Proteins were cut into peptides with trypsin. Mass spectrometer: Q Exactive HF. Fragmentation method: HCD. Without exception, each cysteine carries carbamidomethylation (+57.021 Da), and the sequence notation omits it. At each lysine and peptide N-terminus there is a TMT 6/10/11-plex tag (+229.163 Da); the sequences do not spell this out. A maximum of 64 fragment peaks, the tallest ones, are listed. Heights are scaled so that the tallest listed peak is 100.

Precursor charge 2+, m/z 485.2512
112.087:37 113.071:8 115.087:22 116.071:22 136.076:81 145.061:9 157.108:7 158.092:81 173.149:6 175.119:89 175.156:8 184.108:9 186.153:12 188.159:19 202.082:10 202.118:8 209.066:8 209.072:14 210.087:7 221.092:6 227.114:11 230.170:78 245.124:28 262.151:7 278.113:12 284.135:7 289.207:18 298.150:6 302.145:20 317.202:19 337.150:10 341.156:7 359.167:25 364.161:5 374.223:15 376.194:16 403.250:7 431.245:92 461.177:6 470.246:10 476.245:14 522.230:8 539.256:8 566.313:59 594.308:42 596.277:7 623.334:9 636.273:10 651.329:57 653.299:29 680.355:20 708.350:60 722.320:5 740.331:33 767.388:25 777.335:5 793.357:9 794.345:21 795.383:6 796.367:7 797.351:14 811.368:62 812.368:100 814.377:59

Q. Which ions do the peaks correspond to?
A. 175.119 y1 +R; 262.151 y2 +S; 376.194 y4 +GG; 539.256 y5 +Y; 596.277 y6 +G; 653.299 y7 +G; 317.202 b1 +S; 374.223 b2 +G; 431.245 b3 +G; 594.308 b4 +Y; 651.329 b5 +G; 708.350 b6 +G; 795.383 b7 +S; 157.108 y1-H2O; 158.092 y1-NH3; 245.124 y2-NH3; 302.145 y3-NH3; 359.167 y4-NH3; 522.230 y5-NH3; 636.273 y7-NH3; 289.207 a1; 403.250 a3; 566.313 a4; 623.334 a5; 680.355 a6; 767.388 a7; 476.245 p-H2O++; 145.061 internal GS; 202.082 internal GGS; 221.092 internal GY; 278.113 internal GGY; 112.087 imm R-NH3; 136.076 imm Y; 230.170 intact tag

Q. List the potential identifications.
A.
  SGGYGGSR | 0.99

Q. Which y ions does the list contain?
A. y1, y2, y4, y5, y6 and y7.

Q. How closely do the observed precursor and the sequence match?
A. theoretical_mz=485.2512; error=0.0 ppm.